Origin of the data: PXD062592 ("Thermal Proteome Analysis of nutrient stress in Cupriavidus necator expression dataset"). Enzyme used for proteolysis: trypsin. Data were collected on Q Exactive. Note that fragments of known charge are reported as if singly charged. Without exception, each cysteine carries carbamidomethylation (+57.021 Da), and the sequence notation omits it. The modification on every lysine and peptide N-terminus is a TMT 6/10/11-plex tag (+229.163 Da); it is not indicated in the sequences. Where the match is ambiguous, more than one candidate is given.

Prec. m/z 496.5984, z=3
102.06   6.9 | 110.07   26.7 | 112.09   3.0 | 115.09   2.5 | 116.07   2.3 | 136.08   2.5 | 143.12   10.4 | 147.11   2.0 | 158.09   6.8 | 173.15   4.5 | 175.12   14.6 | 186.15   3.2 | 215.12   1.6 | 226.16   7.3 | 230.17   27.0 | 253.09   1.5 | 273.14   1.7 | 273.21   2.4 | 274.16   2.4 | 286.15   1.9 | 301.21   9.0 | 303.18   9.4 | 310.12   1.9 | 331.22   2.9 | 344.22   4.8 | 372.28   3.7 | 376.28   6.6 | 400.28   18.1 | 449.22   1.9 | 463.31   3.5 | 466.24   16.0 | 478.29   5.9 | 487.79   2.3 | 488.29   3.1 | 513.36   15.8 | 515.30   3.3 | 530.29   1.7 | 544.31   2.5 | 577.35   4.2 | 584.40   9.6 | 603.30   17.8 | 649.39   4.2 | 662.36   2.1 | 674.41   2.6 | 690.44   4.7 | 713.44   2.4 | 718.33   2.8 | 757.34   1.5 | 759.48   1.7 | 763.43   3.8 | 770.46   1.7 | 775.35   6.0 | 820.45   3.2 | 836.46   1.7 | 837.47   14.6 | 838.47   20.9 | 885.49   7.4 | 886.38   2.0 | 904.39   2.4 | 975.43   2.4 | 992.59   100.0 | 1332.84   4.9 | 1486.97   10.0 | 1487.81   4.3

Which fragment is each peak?
175.12 is y1 +R, 303.18 is y3 +GA, 466.24 is y4 +Y, 603.30 is y5 +H, 718.33 is y6 +D, 775.35 is y7 +G, 904.39 is y8 +E, 975.43 is y9 +A, 301.21 is b1 +A, 400.28 is b2 +V, 513.36 is b3 +L, 584.40 is b4 +A, 713.44 is b5 +E, 770.46 is b6 +G, 885.49 is b7 +D, 158.09 is y1-17, 286.15 is y3-17, 449.22 is y4-17, 757.34 is y7-18, 886.38 is y8-18, 273.21 is a1, 372.28 is a2, 310.12 is internal GDH, 102.06 is Imm-E, 110.07 is Imm-H, 112.09 is Imm-R-17, 136.08 is Imm-Y, 230.17 is whole tag

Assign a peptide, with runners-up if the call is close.
AVLAEGDHYGAR
Certainty: 0.99